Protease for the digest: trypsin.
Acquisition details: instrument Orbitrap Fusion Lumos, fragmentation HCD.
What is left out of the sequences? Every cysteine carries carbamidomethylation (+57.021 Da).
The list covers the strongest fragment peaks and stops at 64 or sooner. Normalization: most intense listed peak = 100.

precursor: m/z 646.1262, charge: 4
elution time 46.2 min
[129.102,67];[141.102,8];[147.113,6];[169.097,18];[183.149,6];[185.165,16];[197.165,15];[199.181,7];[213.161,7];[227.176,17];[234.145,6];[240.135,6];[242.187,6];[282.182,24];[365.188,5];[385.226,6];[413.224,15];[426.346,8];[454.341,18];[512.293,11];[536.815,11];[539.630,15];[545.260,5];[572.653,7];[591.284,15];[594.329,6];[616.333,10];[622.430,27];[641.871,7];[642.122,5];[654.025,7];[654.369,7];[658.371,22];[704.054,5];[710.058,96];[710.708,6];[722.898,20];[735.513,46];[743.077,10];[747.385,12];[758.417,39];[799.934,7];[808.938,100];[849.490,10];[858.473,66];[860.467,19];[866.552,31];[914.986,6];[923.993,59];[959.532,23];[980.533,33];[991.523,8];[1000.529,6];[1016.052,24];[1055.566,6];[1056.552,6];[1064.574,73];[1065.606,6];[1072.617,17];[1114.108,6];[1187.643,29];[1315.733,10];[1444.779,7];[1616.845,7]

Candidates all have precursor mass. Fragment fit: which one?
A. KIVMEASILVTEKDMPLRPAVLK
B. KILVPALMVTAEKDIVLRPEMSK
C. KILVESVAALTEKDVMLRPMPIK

Best fit: B
Ion matches (b and y): 2 for A, 35 for B and 7 for C.

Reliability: near certain
Peaks accounted for: 808.94 = y14++; 710.06 = y19+++; 1064.57 = y19++; 129.10 = y1-H2O; 858.47 = y15++; 923.99 = y16++; 735.51 = b7; 758.42 = y13++; 980.53 = y17++; 866.55 = b8; 1187.64 = y10; 622.43 = b6; 1016.05 = y18++; 282.18 = int. PAL; 959.53 = y8; 658.37 = y11++; 722.90 = y12++; 860.47 = y7; 169.10 = int. PA; 454.34 = b4; 227.18 = int. IL; 1072.62 = y9; 185.17 = int. LV-CO; 539.63 = y14+++; 413.22 = int. PALM; 591.28 = y5; 747.39 = y6; 512.29 = int. PALMV; 536.82 = y9++; 1315.73 = y11; 743.08 = y20+++; 616.33 = y16+++; 426.35 = a4; 141.10 = int. PA-CO; 572.65 = y15+++; 641.87 = p-NH3++++; 799.93 = y14-H2O++; 654.03 = y17+++; 199.18 = int. IL-CO; 1444.78 = y12; 1616.85 = y14; 213.16 = int. LV; 914.99 = y16-H2O++; 234.15 = y2; 1055.57 = y19-H2O++; 1114.11 = y20++; 147.11 = y1; 242.19 = b2; 594.33 = y10++; 642.12 = p-NH3++++ isotope; 365.19 = y3